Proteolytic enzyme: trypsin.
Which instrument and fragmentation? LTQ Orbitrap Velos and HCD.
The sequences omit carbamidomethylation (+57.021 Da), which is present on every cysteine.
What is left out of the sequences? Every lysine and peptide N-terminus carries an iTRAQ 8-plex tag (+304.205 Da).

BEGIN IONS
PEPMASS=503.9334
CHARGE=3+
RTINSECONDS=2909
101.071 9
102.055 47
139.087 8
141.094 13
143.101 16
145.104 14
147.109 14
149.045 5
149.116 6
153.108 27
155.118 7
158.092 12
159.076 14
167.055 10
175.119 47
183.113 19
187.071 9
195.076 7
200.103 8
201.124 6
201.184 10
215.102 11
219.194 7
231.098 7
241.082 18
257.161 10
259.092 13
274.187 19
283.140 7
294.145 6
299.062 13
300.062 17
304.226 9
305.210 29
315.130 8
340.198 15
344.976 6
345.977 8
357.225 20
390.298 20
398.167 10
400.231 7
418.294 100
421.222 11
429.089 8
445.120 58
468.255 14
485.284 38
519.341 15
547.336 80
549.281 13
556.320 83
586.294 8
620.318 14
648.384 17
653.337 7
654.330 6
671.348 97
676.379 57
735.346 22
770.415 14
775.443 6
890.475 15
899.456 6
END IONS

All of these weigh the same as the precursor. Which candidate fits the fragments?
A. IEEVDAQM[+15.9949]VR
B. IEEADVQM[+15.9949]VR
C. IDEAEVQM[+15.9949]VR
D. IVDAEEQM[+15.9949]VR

A fits best. Tally of matched b and y ions: 11 for A, 7 for B, 5 for C and 5 for D.

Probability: 99%
Peak labels:
418.294 b1
671.348 y6-CH4SO
556.320 y5-CH4SO
547.336 b2
676.379 b3
102.055 imm. E
175.119 y1
485.284 y4-CH4SO
305.210 whole tag
735.346 y6
390.298 a1
357.225 y3-CH4SO
274.187 y2
648.384 a3
890.475 b5
519.341 a2
620.318 y5
770.415 y7-CH4SO
549.281 y4
158.092 y1-NH3
421.222 y3
257.161 y2-NH3
101.071 imm. Q
315.130 int(DAQ)
899.456 y8-CH4SO
775.443 b4